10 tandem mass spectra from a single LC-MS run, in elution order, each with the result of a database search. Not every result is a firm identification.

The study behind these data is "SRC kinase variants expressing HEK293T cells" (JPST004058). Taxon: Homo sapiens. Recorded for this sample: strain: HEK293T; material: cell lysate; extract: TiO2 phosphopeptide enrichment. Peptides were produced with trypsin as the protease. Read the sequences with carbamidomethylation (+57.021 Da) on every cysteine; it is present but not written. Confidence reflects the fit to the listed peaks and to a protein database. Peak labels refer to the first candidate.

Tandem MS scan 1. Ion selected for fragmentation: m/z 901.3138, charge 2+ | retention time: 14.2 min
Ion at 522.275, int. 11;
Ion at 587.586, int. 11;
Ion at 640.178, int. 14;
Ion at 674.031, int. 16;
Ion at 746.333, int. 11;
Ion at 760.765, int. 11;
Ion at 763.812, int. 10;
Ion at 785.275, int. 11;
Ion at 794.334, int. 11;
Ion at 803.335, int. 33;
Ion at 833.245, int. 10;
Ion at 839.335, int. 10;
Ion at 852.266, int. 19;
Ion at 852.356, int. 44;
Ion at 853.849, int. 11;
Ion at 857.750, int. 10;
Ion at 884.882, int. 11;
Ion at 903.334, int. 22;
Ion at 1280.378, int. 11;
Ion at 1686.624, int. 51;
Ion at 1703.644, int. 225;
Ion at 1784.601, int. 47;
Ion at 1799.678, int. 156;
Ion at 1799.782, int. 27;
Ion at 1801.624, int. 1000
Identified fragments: 522.275 -> y4 | 1686.624 -> y13 | 640.178 -> b5 | 1280.378 -> b10 | 1801.624 -> parent
Matches:
1. DY(+79.97)GHSSS(+79.97)RDDYPSR	0.25
2. DY(+79.97)GHSS(+79.97)SRDDYPSR	0.20

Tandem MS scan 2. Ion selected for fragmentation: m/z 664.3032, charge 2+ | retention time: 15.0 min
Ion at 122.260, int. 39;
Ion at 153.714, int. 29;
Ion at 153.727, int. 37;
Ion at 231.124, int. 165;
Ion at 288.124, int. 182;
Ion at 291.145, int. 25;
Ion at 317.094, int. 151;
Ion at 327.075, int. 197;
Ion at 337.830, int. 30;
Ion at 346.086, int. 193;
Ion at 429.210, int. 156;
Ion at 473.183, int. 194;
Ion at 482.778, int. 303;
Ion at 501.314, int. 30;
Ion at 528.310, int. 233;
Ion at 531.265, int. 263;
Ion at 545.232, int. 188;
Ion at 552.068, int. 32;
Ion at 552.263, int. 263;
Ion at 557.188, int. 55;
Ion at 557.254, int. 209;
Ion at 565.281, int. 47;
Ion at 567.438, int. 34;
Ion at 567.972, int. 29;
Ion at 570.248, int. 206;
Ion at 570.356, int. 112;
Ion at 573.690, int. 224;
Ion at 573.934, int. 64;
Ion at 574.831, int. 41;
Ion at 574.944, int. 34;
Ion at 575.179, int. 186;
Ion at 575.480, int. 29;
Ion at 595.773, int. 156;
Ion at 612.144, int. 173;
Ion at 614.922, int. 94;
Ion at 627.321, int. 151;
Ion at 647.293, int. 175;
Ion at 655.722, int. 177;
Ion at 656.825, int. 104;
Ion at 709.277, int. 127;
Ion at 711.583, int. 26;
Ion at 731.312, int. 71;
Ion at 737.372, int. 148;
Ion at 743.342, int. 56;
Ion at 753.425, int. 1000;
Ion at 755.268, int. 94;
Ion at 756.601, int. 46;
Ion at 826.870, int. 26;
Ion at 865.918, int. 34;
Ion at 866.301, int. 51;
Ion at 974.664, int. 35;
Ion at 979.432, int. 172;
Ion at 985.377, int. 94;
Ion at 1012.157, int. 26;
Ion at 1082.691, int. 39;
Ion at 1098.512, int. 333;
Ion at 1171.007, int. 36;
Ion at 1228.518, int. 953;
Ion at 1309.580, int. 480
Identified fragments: 528.310 -> y5 | 753.425 -> y7 | 575.179 -> b4 | 985.377 -> b8 | 979.432 -> y8-NH3
Matches:
1. TETY(+79.97)PQGQPVK	0.70

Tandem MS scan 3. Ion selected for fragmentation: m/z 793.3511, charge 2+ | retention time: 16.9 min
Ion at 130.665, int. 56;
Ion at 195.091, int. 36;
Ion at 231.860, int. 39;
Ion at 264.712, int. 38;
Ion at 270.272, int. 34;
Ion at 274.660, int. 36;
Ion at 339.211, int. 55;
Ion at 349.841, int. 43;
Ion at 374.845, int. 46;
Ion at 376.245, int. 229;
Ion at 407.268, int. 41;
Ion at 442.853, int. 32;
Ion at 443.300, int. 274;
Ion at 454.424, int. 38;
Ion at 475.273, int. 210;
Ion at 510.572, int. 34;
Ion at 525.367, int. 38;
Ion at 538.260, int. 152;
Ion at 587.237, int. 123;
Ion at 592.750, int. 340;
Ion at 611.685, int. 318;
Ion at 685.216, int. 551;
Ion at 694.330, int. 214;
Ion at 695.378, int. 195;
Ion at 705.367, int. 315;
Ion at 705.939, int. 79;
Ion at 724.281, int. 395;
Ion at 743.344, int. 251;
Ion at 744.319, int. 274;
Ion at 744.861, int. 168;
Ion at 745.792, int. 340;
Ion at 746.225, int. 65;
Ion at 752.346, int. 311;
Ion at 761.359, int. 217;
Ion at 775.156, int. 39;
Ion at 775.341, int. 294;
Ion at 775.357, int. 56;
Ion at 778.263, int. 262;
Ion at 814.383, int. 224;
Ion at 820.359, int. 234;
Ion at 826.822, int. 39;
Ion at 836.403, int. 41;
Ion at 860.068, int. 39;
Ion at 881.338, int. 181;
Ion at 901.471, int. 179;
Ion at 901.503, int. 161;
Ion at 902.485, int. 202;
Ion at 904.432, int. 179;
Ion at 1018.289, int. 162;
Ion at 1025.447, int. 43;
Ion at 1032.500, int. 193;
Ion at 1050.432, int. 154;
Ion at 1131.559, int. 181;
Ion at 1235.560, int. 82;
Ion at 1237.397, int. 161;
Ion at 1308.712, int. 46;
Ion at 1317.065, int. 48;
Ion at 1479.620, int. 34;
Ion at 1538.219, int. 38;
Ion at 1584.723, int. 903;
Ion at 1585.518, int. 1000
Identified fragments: 705.367 -> y6 | 901.471 -> y8 | 685.216 -> b7 | 881.338 -> b9 | 1235.560 -> y12-CH4SO | 587.237 -> b7-H3PO4
Matches:
1. SAQGSSS(+79.97)PVPSM(+15.99)VQK	0.20
2. SAQGS(+79.97)SSPVPSM(+15.99)VQK	0.20
3. SAQGSS(+79.97)SPVPSM(+15.99)VQK	0.15
4. S(+79.97)AQGSSSPVPSM(+15.99)VQK	0.05

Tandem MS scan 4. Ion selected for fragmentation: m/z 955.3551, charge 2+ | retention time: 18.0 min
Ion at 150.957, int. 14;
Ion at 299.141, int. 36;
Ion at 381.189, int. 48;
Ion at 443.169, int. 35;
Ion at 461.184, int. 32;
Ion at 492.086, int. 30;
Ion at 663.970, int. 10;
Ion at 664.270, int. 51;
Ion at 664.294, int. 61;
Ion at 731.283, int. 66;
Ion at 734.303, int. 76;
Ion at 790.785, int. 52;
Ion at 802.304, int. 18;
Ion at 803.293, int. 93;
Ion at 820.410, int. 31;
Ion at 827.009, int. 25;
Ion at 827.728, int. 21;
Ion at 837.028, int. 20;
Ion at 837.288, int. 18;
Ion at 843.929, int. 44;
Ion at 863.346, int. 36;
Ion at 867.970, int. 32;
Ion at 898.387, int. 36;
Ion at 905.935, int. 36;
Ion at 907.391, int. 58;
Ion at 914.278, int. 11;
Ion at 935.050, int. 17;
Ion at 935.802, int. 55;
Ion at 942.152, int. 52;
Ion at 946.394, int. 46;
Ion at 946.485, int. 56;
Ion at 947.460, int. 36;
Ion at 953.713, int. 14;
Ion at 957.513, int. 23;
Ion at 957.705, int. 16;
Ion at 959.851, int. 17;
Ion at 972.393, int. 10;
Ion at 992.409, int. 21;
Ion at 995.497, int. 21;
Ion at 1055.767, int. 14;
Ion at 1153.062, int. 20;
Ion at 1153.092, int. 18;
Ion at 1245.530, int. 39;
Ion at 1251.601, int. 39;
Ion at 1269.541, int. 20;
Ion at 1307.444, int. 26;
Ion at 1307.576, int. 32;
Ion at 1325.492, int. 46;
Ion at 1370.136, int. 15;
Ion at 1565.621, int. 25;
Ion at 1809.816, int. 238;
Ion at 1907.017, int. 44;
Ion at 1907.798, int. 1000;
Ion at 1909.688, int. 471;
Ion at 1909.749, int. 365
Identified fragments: 803.293 -> y7 | 1307.444 -> y11 | 461.184 -> b5 | 734.303 -> b8 | 863.346 -> b9 | 443.169 -> b5-H2O
Matches:
1. AACSAAAMEEDSEASS(+79.97)SR	0.30
2. AACSAAAMEEDSEASSS(+79.97)R	0.25
3. AACSAAAMEEDSEAS(+79.97)SSR	0.25
4. AACSAAAMEEDS(+79.97)EASSSR	0.10

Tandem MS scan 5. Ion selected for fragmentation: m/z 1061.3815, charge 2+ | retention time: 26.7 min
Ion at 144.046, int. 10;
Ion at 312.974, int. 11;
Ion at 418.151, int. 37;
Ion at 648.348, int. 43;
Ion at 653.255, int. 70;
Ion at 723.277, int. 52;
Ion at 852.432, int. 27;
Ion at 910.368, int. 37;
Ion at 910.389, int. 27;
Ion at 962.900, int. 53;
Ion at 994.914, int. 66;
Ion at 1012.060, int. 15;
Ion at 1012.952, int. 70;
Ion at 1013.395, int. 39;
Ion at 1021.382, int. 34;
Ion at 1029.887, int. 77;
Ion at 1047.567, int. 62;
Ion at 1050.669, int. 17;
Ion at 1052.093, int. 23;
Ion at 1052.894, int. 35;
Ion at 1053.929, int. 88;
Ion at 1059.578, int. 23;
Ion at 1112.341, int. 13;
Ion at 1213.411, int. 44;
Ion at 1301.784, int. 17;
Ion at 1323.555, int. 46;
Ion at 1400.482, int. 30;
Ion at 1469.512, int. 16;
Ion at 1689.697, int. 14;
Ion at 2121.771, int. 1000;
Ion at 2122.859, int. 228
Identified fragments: 653.255 -> y6 | 1112.341 -> y9 | 1213.411 -> y10 | 723.277 -> b6 | 1469.512 -> b11 | 1052.894 -> parent-NH3 2+ | 2121.771 -> parent
Matches:
1. Y(+79.97)TIGHAWTTDY(+79.97)GCSDSK	0.70
2. Y(+79.97)TIGHAWTT(+79.97)DYGCSDSK	0.10
3. YT(+79.97)IGHAWTTDY(+79.97)GCSDSK	0.05

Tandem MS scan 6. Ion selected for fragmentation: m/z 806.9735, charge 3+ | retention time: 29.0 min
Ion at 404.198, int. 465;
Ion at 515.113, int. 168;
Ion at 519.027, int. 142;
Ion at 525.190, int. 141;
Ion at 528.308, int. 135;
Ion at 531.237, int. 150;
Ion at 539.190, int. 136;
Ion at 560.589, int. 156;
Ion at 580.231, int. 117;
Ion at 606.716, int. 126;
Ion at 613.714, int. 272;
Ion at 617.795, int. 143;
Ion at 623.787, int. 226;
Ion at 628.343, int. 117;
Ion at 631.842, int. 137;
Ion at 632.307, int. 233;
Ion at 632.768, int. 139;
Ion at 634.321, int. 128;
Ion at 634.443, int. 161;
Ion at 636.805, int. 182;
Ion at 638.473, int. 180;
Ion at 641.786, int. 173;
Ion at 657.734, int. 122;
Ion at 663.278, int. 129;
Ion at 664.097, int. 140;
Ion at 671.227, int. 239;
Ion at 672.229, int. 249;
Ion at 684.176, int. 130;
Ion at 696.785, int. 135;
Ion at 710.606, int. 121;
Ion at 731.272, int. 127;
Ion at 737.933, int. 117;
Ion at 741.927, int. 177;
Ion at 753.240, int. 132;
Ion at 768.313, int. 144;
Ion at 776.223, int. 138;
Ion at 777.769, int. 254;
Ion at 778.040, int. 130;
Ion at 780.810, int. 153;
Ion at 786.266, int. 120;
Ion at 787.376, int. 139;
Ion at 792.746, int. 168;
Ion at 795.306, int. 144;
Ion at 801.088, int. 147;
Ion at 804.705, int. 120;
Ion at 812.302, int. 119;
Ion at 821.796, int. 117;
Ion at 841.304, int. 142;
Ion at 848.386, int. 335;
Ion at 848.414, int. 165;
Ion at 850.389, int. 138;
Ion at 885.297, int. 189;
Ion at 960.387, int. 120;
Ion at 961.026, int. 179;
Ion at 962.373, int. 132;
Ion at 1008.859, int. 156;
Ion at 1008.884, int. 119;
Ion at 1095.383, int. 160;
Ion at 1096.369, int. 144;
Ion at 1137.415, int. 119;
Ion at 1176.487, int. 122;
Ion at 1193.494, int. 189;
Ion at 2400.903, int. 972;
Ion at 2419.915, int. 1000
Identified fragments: 404.198 -> y3 | 632.307 -> y5 | 848.386 -> y7 | 1193.494 -> y10 | 1095.383 -> b10 | 613.714 -> b11 2+ | 671.227 -> b12 2+ | 786.266 -> b14 2+ | 960.387 -> y8-NH3 | 1176.487 -> y10-NH3 | 539.190 -> b10-H2O 2+ | 780.810 -> b15-H3PO4 2+ | 885.297 -> b16-H2O 2+
Matches:
1. IEHDGS(+79.97)SGMTMDTESEIDPCK	0.45
2. IEHDGSS(+79.97)GMTMDTESEIDPCK	0.35
3. IEHDGSSGMT(+79.97)MDTESEIDPCK	0.10

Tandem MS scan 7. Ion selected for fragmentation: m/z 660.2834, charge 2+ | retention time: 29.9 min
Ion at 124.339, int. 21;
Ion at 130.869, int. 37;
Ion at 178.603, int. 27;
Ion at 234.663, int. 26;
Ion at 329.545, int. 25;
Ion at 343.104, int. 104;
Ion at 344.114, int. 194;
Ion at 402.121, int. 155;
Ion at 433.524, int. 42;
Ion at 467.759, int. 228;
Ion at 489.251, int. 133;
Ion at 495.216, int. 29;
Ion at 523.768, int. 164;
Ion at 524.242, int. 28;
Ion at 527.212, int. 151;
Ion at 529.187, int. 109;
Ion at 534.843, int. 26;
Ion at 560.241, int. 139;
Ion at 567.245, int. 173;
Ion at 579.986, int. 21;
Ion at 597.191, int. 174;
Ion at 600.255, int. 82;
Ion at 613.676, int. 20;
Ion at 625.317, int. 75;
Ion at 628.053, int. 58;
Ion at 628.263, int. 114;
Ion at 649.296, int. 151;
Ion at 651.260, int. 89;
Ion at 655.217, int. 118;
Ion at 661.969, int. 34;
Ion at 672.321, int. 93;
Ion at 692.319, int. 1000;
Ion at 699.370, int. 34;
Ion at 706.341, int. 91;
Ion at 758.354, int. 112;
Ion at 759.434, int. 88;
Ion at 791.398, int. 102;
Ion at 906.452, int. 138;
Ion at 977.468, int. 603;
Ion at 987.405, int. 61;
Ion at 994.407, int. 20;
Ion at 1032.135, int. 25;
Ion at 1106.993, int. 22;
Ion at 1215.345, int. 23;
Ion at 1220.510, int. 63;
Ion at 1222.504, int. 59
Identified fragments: 692.319 -> y6 | 791.398 -> y7 | 977.468 -> y8 | 1220.510 -> y9 | 343.104 -> b2 | 529.187 -> b3 | 628.263 -> b4
Matches:
1. VY(+79.97)WVEESTAR	0.90
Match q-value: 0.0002; Residues the ladder does not order: E5-R10

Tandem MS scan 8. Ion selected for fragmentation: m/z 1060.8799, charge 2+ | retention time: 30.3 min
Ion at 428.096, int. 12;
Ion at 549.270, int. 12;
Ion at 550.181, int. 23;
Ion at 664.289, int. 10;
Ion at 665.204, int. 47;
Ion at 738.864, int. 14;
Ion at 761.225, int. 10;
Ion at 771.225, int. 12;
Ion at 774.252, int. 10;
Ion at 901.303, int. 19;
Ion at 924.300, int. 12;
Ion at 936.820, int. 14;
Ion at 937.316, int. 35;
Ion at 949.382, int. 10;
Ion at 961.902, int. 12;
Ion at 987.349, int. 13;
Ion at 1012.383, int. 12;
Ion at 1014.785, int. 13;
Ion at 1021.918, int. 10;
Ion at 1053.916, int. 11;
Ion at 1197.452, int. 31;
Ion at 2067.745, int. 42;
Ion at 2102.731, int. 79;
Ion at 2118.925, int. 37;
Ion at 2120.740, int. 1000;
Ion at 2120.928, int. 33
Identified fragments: 550.181 -> y3 | 665.204 -> y4 | 924.300 -> y6 | 901.303 -> y12 2+ | 936.820 -> y13 2+ | 987.349 -> y14 2+ | 1197.452 -> b9
Matches:
1. FTAVEDQYY(+79.97)CVDCY(+79.97)K	0.50
2. FTAVEDQY(+79.97)YCVDCY(+79.97)K	0.40

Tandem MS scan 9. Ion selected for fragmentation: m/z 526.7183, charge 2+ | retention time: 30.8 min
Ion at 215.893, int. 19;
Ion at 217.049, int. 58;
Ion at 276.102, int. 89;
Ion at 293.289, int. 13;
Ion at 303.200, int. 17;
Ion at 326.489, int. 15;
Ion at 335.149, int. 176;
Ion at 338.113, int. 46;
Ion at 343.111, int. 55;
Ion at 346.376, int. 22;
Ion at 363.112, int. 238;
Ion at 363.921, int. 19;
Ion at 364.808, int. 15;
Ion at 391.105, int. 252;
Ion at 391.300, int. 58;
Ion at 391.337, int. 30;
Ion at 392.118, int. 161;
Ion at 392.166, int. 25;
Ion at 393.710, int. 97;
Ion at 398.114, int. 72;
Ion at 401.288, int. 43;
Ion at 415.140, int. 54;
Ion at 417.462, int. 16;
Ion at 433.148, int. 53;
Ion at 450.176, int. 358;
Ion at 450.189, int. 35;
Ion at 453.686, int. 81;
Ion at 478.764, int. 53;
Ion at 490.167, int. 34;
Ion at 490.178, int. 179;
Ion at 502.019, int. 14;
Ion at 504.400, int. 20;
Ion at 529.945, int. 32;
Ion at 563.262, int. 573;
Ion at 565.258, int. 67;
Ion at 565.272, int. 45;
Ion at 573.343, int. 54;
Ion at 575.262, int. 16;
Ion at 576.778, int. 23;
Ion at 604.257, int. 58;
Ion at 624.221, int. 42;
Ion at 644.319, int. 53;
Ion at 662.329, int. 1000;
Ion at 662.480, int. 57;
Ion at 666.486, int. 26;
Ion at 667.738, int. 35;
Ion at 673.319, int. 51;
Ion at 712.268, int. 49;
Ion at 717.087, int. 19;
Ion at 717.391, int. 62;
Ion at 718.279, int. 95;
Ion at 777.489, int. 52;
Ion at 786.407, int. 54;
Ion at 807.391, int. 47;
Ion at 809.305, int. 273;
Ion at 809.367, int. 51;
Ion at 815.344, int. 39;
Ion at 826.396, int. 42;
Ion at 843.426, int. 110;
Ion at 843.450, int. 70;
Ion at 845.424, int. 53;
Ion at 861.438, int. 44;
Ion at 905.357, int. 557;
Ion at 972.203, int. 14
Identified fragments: 335.149 -> y2 | 450.176 -> y3 | 563.262 -> y4 | 662.329 -> y5 | 905.357 -> y6 | 391.105 -> b2 | 490.178 -> b3 | 718.279 -> b5 | 433.148 -> y3-NH3 | 644.319 -> y5-H2O | 363.112 -> a2
Matches:
1. FY(+79.97)VIDCR	0.99
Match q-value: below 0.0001; Residues the ladder does not order: C6-R7

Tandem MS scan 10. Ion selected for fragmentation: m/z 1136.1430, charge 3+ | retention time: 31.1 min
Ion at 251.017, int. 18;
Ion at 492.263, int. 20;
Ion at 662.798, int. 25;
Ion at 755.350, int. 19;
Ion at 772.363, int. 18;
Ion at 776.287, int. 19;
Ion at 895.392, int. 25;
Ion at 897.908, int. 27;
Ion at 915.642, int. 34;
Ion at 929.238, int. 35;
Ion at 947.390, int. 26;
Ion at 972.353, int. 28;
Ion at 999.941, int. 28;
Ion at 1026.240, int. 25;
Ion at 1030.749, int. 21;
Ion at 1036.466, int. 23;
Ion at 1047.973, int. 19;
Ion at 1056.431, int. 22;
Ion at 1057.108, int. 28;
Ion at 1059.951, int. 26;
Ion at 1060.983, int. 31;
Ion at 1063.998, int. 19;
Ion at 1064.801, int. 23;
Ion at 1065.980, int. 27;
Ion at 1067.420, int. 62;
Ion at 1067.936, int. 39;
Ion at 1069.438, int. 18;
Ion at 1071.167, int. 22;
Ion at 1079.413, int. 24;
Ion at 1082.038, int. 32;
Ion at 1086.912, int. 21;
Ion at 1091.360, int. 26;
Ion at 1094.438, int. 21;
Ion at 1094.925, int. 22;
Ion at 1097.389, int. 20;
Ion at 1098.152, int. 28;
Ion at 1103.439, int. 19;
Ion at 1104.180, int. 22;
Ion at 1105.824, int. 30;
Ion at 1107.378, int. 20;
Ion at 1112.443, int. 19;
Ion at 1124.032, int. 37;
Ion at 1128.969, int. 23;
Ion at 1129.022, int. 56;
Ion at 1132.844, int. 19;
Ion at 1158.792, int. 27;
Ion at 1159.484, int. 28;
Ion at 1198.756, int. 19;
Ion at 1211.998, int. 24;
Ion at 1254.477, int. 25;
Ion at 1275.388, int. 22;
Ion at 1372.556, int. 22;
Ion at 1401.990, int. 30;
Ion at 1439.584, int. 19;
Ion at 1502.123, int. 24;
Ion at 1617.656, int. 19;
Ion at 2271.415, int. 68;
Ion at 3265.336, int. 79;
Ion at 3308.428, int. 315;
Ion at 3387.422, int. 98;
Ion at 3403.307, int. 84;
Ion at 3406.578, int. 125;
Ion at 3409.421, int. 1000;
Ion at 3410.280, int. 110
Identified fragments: none
Matches: none found